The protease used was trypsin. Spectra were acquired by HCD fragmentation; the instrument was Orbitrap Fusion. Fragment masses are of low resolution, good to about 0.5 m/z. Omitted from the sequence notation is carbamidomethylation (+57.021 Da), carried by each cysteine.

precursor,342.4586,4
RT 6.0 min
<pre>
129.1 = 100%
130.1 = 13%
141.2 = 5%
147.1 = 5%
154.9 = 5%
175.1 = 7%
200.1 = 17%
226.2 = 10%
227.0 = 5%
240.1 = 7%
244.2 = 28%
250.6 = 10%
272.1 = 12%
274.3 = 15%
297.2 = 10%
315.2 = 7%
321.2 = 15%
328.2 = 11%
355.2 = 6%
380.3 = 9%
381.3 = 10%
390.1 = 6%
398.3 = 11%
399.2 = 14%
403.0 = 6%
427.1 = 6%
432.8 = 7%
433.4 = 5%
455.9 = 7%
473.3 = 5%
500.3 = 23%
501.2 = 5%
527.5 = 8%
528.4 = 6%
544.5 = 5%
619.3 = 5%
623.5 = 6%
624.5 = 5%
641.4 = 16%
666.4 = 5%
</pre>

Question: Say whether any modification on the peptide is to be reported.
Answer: No, none.

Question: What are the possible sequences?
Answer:
* AGAAKAKKPAGATPK, 99%

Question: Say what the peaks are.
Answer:
b2 129.1
y1 147.1
b3 200.1
y2-H2O 226.2
y2 244.2
y7 2+ 321.2
y3-NH3 328.2
b5-H2O 381.3
y4-H2O 398.3
b5 399.2
y5 473.3
y6 544.5
y7 641.4

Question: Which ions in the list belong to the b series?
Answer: b2, b3 and b5.

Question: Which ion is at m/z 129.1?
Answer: The peak at m/z 129.1 belongs to b2, i.e. the first 2 residues (AG), charge 1+.

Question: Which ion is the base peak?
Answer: Ion b2 is the peak at m/z 129.1: the first 2 residues (AG), charge 1+.

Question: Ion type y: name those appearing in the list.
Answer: y1, y2, y5, y6 and y7.